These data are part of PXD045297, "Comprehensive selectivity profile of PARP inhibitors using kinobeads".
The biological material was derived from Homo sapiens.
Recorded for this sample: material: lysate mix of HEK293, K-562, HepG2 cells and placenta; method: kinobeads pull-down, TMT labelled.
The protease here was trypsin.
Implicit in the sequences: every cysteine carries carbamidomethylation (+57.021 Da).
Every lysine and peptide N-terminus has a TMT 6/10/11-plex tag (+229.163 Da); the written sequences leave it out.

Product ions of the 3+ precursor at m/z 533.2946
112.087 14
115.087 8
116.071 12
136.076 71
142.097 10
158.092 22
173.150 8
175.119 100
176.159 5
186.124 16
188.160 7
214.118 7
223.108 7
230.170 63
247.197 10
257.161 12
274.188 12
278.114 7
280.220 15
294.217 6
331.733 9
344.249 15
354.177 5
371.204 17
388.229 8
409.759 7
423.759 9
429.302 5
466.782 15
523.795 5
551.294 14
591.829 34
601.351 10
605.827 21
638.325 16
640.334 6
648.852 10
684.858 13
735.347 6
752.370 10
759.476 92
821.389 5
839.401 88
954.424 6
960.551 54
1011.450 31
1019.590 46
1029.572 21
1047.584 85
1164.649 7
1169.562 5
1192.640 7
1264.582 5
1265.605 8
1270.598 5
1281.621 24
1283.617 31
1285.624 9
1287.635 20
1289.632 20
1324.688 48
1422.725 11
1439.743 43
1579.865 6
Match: KGDSNSYNVR
Conf.: 0.99
Formula: C62[13C]8H114N18[15N]2O22; Matched intensity: 69%; Backbone bonds with an ion: 9 of 9; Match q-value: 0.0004; Species: Homo sapiens; Measured neutral mass: 1596.862 Da
Fragment matches:
y1	175.119
y2	274.188
y3	388.229
y4	551.294
y5	638.325
y6	752.370
y7	839.401
y8	954.424
y9	1011.450
b1++	294.217
b3	759.476
b4++	423.759
b5	960.551
b6	1047.584
b7++	605.827
b8	1324.688
y1-NH3	158.092
y2-NH3	257.161
y3-NH3	371.204
y6-NH3	735.347
y7-H2O	821.389
b6-H2O	1029.572
b7-H2O	1192.640
a6	1019.590
int(NV-CO)	186.124
int(NV)	214.118
int(YN)	278.114
Imm-R-NH3	112.087
Imm-Y	136.076
intact tag	230.170